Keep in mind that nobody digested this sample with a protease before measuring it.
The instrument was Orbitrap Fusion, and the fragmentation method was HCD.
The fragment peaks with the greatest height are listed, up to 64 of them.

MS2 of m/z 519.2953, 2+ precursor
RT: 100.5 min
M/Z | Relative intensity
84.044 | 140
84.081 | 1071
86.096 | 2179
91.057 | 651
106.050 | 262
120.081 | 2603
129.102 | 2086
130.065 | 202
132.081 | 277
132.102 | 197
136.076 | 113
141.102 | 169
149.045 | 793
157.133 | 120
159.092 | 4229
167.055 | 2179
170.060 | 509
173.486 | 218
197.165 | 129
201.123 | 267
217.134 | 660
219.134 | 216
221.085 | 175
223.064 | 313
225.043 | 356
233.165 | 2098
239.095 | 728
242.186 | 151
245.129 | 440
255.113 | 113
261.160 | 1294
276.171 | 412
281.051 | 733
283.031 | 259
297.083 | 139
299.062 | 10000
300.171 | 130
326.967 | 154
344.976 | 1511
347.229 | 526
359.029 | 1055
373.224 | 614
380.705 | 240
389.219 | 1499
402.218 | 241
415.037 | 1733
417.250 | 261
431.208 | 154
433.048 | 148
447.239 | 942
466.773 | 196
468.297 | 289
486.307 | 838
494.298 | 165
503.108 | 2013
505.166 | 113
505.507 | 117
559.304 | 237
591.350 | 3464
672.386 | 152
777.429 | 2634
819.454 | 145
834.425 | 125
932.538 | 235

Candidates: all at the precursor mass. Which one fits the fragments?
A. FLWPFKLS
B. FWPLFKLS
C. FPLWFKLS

Choice A, FLWPFKLS. A count of matched b and y ions gives 12 for A, 8 for B and 8 for C.

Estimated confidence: almost certain, 99%
Ion assignments:
| m/z | ion |
|---|---|
| 84.081 | imm(K-NH3) |
| 86.096 | imm(L/I) |
| 106.050 | y1 |
| 120.081 | imm(F) |
| 159.092 | imm(W) |
| 201.123 | y2-H2O |
| 217.134 | internal-PF-CO |
| 219.134 | y2 |
| 233.165 | a2 |
| 242.186 | internal-KL |
| 245.129 | internal-PF |
| 261.160 | b2 |
| 276.171 | internal-FK |
| 300.171 | internal-LW |
| 347.229 | y3 |
| 373.224 | internal-PFK |
| 380.705 | y6-NH3++ |
| 389.219 | y6++ |
| 431.208 | internal-WPF |
| 447.239 | b3 |
| 466.773 | b7++ |
| 486.307 | internal-PFKL |
| 494.298 | y4 |
| 559.304 | internal-WPFK |
| 591.350 | y5 |
| 777.429 | y6 |
| 819.454 | b6 |
| 932.538 | b7 |